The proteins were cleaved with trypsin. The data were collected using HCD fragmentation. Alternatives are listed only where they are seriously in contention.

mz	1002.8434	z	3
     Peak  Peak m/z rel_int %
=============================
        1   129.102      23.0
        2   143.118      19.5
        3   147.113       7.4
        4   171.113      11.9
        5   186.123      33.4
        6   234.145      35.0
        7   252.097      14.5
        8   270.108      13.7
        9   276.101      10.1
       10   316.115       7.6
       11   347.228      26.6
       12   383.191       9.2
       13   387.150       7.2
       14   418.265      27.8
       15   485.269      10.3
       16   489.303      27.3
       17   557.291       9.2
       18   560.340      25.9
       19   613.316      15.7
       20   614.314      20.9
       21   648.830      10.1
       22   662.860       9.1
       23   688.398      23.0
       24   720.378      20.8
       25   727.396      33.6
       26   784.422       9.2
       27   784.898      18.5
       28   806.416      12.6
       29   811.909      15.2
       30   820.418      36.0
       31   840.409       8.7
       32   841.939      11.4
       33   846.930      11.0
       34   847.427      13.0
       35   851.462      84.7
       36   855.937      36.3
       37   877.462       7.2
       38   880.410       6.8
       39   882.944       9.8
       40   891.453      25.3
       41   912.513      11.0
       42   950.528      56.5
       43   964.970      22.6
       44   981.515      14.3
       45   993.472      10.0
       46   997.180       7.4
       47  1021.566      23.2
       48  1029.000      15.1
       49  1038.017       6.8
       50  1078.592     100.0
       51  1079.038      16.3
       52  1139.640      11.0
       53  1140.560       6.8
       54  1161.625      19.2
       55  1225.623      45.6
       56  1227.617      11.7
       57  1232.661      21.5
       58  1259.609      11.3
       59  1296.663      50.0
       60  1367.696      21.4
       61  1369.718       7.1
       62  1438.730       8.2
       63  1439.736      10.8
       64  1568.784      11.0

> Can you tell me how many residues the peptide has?
Residue count: 30.

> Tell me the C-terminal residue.
The residue is lysine (K).

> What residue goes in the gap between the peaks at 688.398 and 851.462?
For a gap of 163.064, the match is tyrosine (Y), with residue mass 163.063.

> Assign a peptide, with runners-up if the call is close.
AVGKEELGKNINADEAAAM[Oxidation]GAVYQAAALSK (99%)

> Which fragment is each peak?
y1-H2O	129.102
a2	143.118
y1	147.113
b2	171.113
int(GK)	186.123
y2	234.145
int(AM[Oxidation]G)	276.101
int(ADE)	316.115
y3	347.228
int(ADEA)	387.150
y4	418.265
b5	485.269
y5	489.303
y6	560.340
y12^2	613.316
b6	614.314
y13^2	648.830
b13^2	662.860
y7	688.398
b14^2	720.378
b7	727.396
b8	784.422
b15^2	784.898
b16-NH3^2	811.909
b16^2	820.418
b17-H2O^2	846.930
b17-NH3^2	847.427
y8	851.462
b17^2	855.937
b18-NH3^2	882.944
b18^2	891.453
b9	912.513
y9	950.528
b19^2	964.970
precursor-CH4SO^3	981.515
y10	1021.566
b21^2	1029.000
y11	1078.592
b11	1139.640
y23^2	1140.560
y12-CH4SO	1161.625
y12	1225.623
y13-CH4SO	1232.661
b25^2	1259.609
y13	1296.663
y14	1367.696
y15	1438.730
b14	1439.736
b15	1568.784

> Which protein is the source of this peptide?
Hypoxia up-regulated protein 1 (HYOU1, Q9Y4L1), residues 399 to 428.

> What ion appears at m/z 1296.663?
Identity of m/z 1296.663: y13 - the last 13 residues (AMGAVYQAAALSK), charge 1+.

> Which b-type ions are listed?
b2, b5, b6, b7, b8, b9, b11, b13, b14, b15, b16, b17, b18, b19, b21 and b25.

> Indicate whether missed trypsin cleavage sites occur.
2 skipped, after K4 and K9.